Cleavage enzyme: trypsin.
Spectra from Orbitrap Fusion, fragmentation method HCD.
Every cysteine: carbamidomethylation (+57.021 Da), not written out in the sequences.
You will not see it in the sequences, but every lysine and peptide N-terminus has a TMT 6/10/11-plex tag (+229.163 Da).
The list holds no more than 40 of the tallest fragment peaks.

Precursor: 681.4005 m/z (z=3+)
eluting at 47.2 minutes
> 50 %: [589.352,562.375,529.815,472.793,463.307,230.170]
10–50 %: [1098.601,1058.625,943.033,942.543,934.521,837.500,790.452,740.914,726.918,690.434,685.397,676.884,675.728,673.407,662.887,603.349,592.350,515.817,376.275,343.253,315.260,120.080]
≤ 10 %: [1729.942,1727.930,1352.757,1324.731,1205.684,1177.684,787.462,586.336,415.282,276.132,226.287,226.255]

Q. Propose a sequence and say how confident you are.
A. IKEDNFFQVSK (confidence 99%)

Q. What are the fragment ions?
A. 120.080 immonium F, 230.170 cleaved tag, 276.132 int FQ, 315.260 a1+, 343.253 b1+, 376.275 y1+, 415.282 b3++, 463.307 y2+, 472.793 b4++, 529.815 b5++, 562.375 y3+, 603.349 b6++, 673.407 y4-NH3+, 675.728 precursor-NH3+++, 676.884 b7++, 690.434 y4+, 740.914 b8++, 790.452 b9++, 837.500 y5+, 1058.625 b5+, 1205.684 b6+, 1352.757 b7+

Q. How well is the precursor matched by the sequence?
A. The expected m/z is 681.4012, making the error -1.0 ppm.

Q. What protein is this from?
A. Riboflavin kinase (RFK, Q969G6), residues 138 to 148.